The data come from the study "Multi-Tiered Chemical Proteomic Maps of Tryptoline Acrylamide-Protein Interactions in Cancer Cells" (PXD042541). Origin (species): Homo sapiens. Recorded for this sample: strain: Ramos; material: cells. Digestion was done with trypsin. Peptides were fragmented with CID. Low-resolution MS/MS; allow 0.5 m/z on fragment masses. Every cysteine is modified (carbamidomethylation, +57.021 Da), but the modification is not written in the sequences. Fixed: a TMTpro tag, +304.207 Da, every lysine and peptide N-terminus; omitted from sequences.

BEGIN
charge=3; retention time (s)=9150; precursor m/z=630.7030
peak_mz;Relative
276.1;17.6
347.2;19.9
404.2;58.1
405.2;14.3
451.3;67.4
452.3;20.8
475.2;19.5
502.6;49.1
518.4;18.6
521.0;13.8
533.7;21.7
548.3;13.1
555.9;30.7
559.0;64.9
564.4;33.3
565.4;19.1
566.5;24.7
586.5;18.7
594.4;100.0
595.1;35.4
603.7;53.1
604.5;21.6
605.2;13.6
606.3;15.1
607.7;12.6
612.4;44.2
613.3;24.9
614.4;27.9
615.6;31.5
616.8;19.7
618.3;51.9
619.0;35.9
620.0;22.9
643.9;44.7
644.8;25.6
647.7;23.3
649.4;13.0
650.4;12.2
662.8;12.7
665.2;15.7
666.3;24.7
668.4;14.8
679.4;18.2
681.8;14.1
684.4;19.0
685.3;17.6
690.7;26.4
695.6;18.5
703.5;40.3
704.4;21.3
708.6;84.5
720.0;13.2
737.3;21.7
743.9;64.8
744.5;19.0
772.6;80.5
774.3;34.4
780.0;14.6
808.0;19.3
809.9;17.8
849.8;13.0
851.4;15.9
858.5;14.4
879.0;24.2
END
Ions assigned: 276.1 -> y_2 +TR | 347.2 -> y_3 +A | 404.2 -> y_4 +G | 475.2 -> y_5 +A | 703.5 -> y_7 +VE | 774.3 -> y_8 +A | 559.0 -> b_7(2+) | 594.4 -> b_8(2+) +A | 643.9 -> b_9(2+) +V | 708.6 -> b_10(2+) +E | 743.9 -> b_11(2+) +A | 772.6 -> b_12(2+) +G | 808.0 -> b_13(2+) +A | 858.5 -> b_14(2+) +T | 614.4 -> b_3-H2O | 405.2 -> y_4 isotope | 704.4 -> y_7 isotope
Sequence: LTLEELLAVEAGATR
Confidence in the match: 0.99
Other possibilities: n/a
Molecular formula: C77[13C]7H145N19[15N]2O27 | Calculated mass: 1889.0794 Da | Error: +4.1 ppm | Explained intensity: 40% | Taxon: Homo sapiens